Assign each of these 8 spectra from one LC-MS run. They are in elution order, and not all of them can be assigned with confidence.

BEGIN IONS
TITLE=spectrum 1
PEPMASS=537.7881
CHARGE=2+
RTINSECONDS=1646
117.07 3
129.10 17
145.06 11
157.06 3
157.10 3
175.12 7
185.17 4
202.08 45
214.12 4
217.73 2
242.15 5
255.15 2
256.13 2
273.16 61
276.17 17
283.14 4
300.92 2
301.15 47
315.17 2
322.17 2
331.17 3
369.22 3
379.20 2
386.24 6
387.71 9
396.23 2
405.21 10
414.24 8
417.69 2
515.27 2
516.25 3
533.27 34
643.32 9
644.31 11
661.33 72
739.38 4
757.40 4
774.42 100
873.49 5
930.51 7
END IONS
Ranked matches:
  SGGVIQQETR, near certain, 99%
Ions assigned: 117.07 -> a2 | 129.10 -> GV-CO internal | 145.06 -> b2 | 157.10 -> GV internal | 175.12 -> y1 | 202.08 -> b3 | 214.12 -> GGV internal | 242.15 -> IQ internal | 273.16 -> a4 | 276.17 -> y2 | 283.14 -> b4-H2O | 301.15 -> b4 | 322.17 -> y5-H2O^2 | 331.17 -> y5^2 | 379.20 -> y6-NH3^2 | 386.24 -> a5 | 387.71 -> y6^2 | 396.23 -> b5-H2O | 405.21 -> y3 | 414.24 -> b5 | 516.25 -> y4-NH3 | 533.27 -> y4 | 643.32 -> y5-H2O | 644.31 -> y5-NH3 | 661.33 -> y5 | 757.40 -> y6-NH3 | 774.42 -> y6 | 873.49 -> y7 | 930.51 -> y8

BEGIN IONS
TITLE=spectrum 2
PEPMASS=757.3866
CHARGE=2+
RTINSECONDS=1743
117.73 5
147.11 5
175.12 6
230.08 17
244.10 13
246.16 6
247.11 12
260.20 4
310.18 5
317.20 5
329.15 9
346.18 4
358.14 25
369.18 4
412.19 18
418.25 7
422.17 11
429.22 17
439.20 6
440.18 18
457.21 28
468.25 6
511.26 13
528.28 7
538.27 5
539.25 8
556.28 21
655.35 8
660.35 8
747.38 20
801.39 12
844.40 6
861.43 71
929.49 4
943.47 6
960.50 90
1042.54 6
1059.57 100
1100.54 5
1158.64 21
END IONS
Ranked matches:
  ATLQSQHETEELK, very likely, 90%
Ions assigned: 147.11 -> y1 | 260.20 -> y2 | 1100.54 -> y9

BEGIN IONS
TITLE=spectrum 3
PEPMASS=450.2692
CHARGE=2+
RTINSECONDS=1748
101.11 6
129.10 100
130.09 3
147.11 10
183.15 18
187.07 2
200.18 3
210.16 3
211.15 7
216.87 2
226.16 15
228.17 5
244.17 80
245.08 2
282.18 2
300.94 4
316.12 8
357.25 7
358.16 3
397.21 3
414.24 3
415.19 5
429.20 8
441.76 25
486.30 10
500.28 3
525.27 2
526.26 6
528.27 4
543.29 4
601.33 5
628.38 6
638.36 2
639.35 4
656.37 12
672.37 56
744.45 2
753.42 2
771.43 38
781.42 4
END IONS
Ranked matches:
  KVADELPK, near certain, 99%
Ions assigned: 101.11 -> a1 | 129.10 -> y1-H2O | 130.09 -> y1-NH3 | 147.11 -> y1 | 187.07 -> AD internal | 200.18 -> a2 | 210.16 -> b2-H2O | 211.15 -> b2-NH3 | 226.16 -> y2-H2O | 228.17 -> b2 | 244.17 -> y2 | 245.08 -> DE internal | 282.18 -> b3-NH3 | 316.12 -> ADE internal | 357.25 -> y3 | 358.16 -> DEL internal | 397.21 -> b4-NH3 | 414.24 -> b4 | 415.19 -> VADE internal | 429.20 -> ADEL internal | 441.76 -> prec-NH3^2 | 486.30 -> y4 | 525.27 -> b5-H2O | 526.26 -> b5-NH3 | 543.29 -> b5 | 601.33 -> y5 | 628.38 -> a6 | 638.36 -> b6-H2O | 639.35 -> b6-NH3 | 656.37 -> b6 | 672.37 -> y6 | 753.42 -> b7 | 771.43 -> y7

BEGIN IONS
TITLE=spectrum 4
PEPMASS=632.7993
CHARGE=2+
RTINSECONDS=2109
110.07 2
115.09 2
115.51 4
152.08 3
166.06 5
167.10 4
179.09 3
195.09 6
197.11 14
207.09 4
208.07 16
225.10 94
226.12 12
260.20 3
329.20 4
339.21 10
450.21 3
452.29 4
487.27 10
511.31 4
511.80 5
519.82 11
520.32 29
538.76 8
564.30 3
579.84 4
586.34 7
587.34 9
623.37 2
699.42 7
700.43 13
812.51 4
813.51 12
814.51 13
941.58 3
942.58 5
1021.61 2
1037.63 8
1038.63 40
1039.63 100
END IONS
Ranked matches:
  TSPNDM[Oxidation]IDDIK, toss-up, 60%
Ions assigned: 260.20 -> y2 | 538.76 -> y9^2

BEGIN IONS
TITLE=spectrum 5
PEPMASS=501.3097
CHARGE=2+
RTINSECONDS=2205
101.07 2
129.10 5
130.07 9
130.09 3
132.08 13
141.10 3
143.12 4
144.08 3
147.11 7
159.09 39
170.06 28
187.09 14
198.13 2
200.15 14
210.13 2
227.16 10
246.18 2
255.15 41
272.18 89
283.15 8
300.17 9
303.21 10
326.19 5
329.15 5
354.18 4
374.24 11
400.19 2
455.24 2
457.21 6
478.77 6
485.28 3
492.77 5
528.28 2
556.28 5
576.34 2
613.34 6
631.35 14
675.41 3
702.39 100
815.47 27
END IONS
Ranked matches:
  GGVIVTSAVAK, very likely, 90%
Ions assigned: 129.10 -> y1-H2O | 130.09 -> y1-NH3 | 147.11 -> y1 | 576.34 -> y6 | 675.41 -> y7

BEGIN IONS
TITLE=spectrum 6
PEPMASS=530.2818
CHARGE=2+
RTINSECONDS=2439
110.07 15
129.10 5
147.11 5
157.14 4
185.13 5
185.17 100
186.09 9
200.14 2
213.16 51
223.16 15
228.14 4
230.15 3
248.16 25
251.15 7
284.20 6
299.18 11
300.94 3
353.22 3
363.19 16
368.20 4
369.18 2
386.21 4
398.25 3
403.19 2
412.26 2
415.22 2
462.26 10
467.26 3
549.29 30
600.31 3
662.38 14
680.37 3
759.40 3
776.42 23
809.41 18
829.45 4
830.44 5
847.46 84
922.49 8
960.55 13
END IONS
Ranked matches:
  HIEMQVFR, very likely, 90%
Ions assigned: 110.07 -> imm H | 223.16 -> a2 | 251.15 -> b2 | 680.37 -> y5 | 809.41 -> y6 | 922.49 -> y7

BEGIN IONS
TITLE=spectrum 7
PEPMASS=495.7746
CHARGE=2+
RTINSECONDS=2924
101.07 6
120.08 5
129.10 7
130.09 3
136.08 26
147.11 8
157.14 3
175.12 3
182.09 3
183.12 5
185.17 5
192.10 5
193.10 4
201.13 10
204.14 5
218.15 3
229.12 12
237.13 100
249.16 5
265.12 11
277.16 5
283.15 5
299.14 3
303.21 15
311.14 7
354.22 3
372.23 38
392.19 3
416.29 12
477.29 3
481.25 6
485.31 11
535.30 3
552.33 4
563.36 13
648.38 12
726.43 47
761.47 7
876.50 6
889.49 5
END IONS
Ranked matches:
  TYYFIGVK, near certain, 99%
Ions assigned: 120.08 -> imm F | 129.10 -> y1-H2O | 130.09 -> y1-NH3 | 136.08 -> imm Y | 147.11 -> y1 | 237.13 -> a2 | 265.12 -> b2 | 283.15 -> YF-CO internal | 303.21 -> y3 | 311.14 -> YF internal | 416.29 -> y4 | 481.25 -> YFIG internal | 563.36 -> y5 | 726.43 -> y6 | 889.49 -> y7
Probable co-eluting peptide: LDIYLPAGK (2+), giving 204.14 -> y2 | 229.12 -> b2 | 372.23 -> y4 | 485.31 -> y5 | 648.38 -> y6 | 761.47 -> y7 | 876.50 -> y8

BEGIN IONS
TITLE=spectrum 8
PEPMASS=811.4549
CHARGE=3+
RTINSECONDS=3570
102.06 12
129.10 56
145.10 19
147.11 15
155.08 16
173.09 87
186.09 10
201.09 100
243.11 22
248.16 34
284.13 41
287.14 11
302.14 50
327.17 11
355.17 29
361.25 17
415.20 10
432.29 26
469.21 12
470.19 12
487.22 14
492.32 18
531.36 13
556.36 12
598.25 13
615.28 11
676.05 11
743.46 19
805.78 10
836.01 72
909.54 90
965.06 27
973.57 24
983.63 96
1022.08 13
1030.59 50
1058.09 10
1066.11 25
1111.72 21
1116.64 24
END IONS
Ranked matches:
  AETANQFGQFNLKPEIIVALTK, near certain, 99%
Ions assigned: 102.06 -> imm E | 129.10 -> y1-H2O | 147.11 -> y1 | 173.09 -> a2 | 186.09 -> AN internal | 201.09 -> b2 | 243.11 -> NQ internal | 248.16 -> y2 | 284.13 -> b3-H2O | 287.14 -> TAN internal | 302.14 -> b3 | 355.17 -> b4-H2O | 361.25 -> y3 | 415.20 -> TANQ internal | 432.29 -> y4 | 469.21 -> b5-H2O | 470.19 -> b5-NH3 | 487.22 -> b5 | 492.32 -> y9^2 | 531.36 -> y5 | 556.36 -> y10^2 | 598.25 -> b6-NH3 | 615.28 -> b6 | 743.46 -> y13^2 | 805.78 -> prec-NH3^3 | 836.01 -> y15^2 | 909.54 -> y16^2 | 965.06 -> y17-NH3^2 | 973.57 -> y17^2 | 983.63 -> y9 | 1022.08 -> y18-NH3^2 | 1030.59 -> y18^2 | 1066.11 -> y19^2 | 1111.72 -> y10 | 1116.64 -> y20^2

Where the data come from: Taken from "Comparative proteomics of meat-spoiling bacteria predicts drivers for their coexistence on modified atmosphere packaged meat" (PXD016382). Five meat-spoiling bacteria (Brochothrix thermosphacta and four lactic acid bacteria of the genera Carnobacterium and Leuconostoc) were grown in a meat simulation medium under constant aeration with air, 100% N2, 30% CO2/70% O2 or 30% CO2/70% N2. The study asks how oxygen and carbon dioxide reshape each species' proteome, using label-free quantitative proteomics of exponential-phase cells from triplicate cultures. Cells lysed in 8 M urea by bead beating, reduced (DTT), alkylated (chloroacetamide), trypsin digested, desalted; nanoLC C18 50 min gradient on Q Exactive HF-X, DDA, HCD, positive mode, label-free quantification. The proteins underwent trypsin digestion. MS instrument: Q Exactive HF-X | fragmentation: HCD.